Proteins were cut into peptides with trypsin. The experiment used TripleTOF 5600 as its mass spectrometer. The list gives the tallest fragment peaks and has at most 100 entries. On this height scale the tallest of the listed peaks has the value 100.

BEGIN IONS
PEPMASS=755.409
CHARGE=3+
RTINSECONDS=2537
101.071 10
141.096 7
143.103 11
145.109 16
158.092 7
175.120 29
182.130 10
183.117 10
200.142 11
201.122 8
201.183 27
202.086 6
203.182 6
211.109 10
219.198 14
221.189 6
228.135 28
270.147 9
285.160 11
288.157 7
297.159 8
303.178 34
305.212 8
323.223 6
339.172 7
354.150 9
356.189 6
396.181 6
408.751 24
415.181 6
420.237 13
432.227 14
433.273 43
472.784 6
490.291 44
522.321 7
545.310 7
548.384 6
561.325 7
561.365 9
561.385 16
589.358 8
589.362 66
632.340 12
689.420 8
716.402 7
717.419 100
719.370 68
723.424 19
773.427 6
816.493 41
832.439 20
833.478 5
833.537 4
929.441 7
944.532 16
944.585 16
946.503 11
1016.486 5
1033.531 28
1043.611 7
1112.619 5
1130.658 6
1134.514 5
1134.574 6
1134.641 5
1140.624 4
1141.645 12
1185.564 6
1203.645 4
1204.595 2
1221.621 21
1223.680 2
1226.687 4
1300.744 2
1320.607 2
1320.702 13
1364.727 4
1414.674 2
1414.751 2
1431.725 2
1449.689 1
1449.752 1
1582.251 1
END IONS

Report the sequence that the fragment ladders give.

The precursor at m/z 755.409, charge 3+, has a neutral mass of 2263.205 Da.

y series read C-terminus first; origin at water plus a proton (19.018):
y1 175.120: +156.102 = R
y ion 303.178: +128.058 = tentatively Q, or A + G, order unknown
y ion 432.227: +129.049 = E
y ion 545.310: +113.083 = L/I
y ion 632.340: +87.030 = S
y ion 719.370: +87.030 = S
y ion 832.439: +113.069 = L/I
y ion 1033.531: +201.092 = tentatively N + S, order unknown
y ion 1134.574: +101.043 = T
y ion 1221.621: +87.047 = S
Mass difference, last y ion to MH+: 1042.59 = a gap of unknown composition

b ions, from the N-terminus, starting at a proton (1.007):
b1 433.273: +432.266 = Q with the terminal +304.21
b2 490.291: +57.018 = G
b3 589.362: +99.071 = V
b4 717.419: +128.057 = Q
b5 816.493: +99.074 = V
b6 944.532: +128.039 = Q
b7 1043.611: +99.079 = V
b8 1130.658: +87.047 = S

These steps get as far as (itraq8)-QGVQVQVST[201.092 Da]LSSLE[128.058 Da]R, leaving the gaps open. I and L are not distinguished.

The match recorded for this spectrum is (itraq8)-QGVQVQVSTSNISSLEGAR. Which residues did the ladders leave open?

201.092 Da is SN, whose residues add up to 201.075.
128.058 Da is GA, whose residues add up to 128.059.
Calculated mass 2263.207 Da; observed 2263.205 Da.

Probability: 0.99
Assigned peaks: 101.071 (Imm-Q), 158.092 (y1-NH3), 175.120 (y1), 200.142 (VQ-CO internal), 201.122 (IS internal), 228.135 (VQ internal), 270.147 (VST-H2O internal), 288.157 (VST internal), 303.178 (y3), 305.212 (intact tag), 432.227 (y4), 433.273 (b1), 490.291 (b2), 545.310 (y5), 561.365 (a3), 589.362 (b3), 632.340 (y6), 717.419 (b4), 719.370 (y7), 816.493 (b5), 832.439 (y8), 944.532 (b6), 946.503 (y9), 1016.486 (y10-NH3), 1033.531 (y10), 1043.611 (b7), 1112.619 (b8-H2O), 1130.658 (b8), 1134.574 (y11), 1204.595 (y12-NH3), 1221.621 (y12), 1414.751 (b11-H2O), 1431.725 (y14-NH3)